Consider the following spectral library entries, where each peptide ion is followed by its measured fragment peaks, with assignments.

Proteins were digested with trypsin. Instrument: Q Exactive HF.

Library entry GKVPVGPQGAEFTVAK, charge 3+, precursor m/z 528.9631
(120.081 48) <immonium F>
(126.055 10)
(127.087 14)
(129.066 11)
(129.092 9)
(129.102 100) <y1-H2O>
(130.065 8)
(130.086 11) <y1-NH3>
(131.081 9)
(136.076 56)
(141.103 7)
(143.118 9)
(145.097 13)
(147.112 13) <y1>
(155.081 18)
(156.077 39)
(157.133 6)
(159.076 13)
(169.097 9) <b2-NH3>
(169.133 17)
(171.077 6)
(171.112 9)
(173.092 12)
(173.128 10)
(175.119 29)
(183.149 7)
(185.164 6)
(186.124 24) <b2>
(187.070 9)
(189.087 17)
(197.127 10)
(199.107 9)
(199.180 8)
(201.088 7)
(201.123 17) <y2-NH3>
(215.138 6)
(217.133 8)
(218.150 14) <y2>
(218.446 6)
(226.118 16)
(227.102 6)
(227.175 7)
(235.143 6)
(240.132 8)
(253.192 6)
(254.147 7) <int(PVG)>
(267.182 11) <b3-H2O>
(272.171 8)
(276.135 6)
(283.142 6) <int(GPQ)>
(285.192 14) <b3>
(319.137 6)
(345.225 9)
(368.228 6)
(418.264 7) <y4>
(538.332 14) <b6>
(565.334 8) <y5>
(566.296 7)
(667.339 15)
(694.369 6) <y6>
(733.342 7)
(738.374 11)
(822.434 13) <y8>
(832.406 16)
Chance of being right: 99%